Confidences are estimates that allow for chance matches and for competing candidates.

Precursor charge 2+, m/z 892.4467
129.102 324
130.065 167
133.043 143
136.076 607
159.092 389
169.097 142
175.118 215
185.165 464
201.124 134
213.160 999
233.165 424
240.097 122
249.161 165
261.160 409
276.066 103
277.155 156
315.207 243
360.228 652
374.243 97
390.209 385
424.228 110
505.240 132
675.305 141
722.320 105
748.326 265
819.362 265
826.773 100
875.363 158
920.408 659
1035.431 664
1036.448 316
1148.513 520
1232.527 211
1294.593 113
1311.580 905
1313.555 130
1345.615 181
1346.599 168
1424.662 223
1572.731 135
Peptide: VLFIYLDTANEDNTR 0.99
Modifications: none
Theoretical neutral mass: 1782.8788 Da
Precursor mass error: +0.0 ppm
Matched intensity: 69%
Backbone bonds with an ion: 11 of 14
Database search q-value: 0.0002
Peak identities: 175.118: y1 +R, 390.209: y3 +NT, 505.240: y4 +D, 748.326: y6 +NE, 819.362: y7 +A, 920.408: y8 +T, 1035.431: y9 +D, 1148.513: y10 +L, 1311.580: y11 +Y, 1424.662: y12 +I, 213.160: b2 +VL, 360.228: b3 +F, 185.165: a2, 233.165: internal-LF-28, 249.161: internal-IY-28, 261.160: internal-LF, 277.155: internal-IY, 374.243: internal-LFI, 136.076: Y immonium

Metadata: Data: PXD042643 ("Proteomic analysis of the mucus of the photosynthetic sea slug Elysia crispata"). Sample from Elysia crispata. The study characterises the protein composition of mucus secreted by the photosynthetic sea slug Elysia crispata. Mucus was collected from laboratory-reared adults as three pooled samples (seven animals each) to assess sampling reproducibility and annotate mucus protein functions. Sample details: material: mucus; time: adult. The proteins had been digested by trypsin. Fragment spectra were generated by HCD and measured on Q Exactive.